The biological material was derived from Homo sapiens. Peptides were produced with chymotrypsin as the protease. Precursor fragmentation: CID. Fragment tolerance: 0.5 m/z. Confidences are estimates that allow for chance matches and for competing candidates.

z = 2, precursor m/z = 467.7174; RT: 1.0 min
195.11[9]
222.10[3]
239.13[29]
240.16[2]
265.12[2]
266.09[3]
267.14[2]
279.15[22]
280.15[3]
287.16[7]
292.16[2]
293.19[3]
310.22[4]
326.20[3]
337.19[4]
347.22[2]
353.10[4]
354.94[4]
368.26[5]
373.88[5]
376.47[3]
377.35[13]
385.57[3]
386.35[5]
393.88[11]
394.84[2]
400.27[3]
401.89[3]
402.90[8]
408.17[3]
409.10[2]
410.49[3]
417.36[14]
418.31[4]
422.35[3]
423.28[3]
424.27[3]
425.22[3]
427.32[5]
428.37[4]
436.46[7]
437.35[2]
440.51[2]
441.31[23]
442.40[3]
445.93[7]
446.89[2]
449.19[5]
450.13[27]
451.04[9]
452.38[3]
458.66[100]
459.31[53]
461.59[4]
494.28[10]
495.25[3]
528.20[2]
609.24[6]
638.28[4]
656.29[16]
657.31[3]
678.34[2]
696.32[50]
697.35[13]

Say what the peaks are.
458.66 is p-H2O^2 | 696.32 is y6 | 239.13 is b2 | 441.31 is b4 | 279.15 is y2 | 656.29 is b6 | 417.36 is y7^2 | 697.35 is y6+i | 377.35 is b7^2 | 494.28 is y4 | 609.24 is y5 | 638.28 is b6-H2O | 326.20 is b3 | 657.31 is b6+i | 442.40 is b4+i | 495.25 is y4+i | 528.20 is b5 | 678.34 is y6-H2O

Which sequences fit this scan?
THSDSKPY, probability 99%

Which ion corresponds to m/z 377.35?
m/z 377.35: b7^2, the first 7 residues (THSDSKP), charge 2+.

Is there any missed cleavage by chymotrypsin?
No, none.

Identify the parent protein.
Neutral alpha-glucosidase AB (GANAB, Q14697), residues 232 to 239.